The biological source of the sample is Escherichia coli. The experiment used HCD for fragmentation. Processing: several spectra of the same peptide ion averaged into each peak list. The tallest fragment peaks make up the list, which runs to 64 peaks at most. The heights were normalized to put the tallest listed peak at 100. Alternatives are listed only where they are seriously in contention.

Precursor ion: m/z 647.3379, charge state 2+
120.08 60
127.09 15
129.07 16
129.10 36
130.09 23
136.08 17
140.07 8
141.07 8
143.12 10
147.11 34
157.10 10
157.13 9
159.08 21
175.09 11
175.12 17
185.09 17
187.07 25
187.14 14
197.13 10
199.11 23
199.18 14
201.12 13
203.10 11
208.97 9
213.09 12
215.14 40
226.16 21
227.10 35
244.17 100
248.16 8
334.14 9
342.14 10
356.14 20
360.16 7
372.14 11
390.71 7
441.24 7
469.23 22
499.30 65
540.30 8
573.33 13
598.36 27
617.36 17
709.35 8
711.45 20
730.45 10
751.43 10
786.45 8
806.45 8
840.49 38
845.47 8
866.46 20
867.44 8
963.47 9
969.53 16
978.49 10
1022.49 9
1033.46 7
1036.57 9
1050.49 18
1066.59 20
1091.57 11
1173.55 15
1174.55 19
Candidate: GEAGIDIYNLTK [90%]
Calculated monoisotopic mass: 1292.6612 Da
Source protein: DNA-directed RNA polymerase subunit beta (rpoB, P0A8V2)
Location: 744-755
Taxon: Escherichia coli
Residues the ladder does not order: G1-E2, G4-I5, I7-L10
Peak annotations:
- y1, 147.11
- y2, 248.16
- y6, 751.43
- y7, 866.46
- y9, 1036.57
- b2, 187.07
- y1-18, 129.10
- y1-17, 130.09
- a2, 159.08
- Y immonium, 136.08